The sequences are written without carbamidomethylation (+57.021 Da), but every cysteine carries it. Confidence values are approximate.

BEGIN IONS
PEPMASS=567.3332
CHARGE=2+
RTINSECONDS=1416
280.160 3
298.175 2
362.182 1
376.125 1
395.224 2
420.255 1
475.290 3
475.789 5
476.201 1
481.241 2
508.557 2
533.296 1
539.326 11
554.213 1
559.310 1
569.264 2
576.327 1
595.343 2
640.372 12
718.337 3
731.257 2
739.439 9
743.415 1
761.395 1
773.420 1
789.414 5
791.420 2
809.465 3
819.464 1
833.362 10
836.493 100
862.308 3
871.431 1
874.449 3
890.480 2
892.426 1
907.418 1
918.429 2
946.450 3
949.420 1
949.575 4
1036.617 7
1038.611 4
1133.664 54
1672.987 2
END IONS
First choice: PSLPVTPAPVR, 99%
Mods: none
Chemical formula: C52H88N14O14
Monoisotopic mass: 1132.6604 Da
Protein match: glycogenin glucosyltransferase (PDIGIT_LOCUS6744, A0A9W4XQG6)
Location: 550-560
Marked peaks:
mz,ion
836.493,y8
1133.664,prec
640.372,y6
539.326,y5
739.439,y7
1036.617,y10
949.575,y9
280.160,b3-H2O
475.290,y9++
298.175,b3
395.224,b4
595.343,b6
819.464,y8-NH3

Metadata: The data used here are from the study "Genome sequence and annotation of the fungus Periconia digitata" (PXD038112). Taxon: Periconia digitata. Sample details: strain: Y3 (CNCM I-4278); material: mycelium. Protein cleavage by trypsin. Analysis was carried out on timsTOF Pro.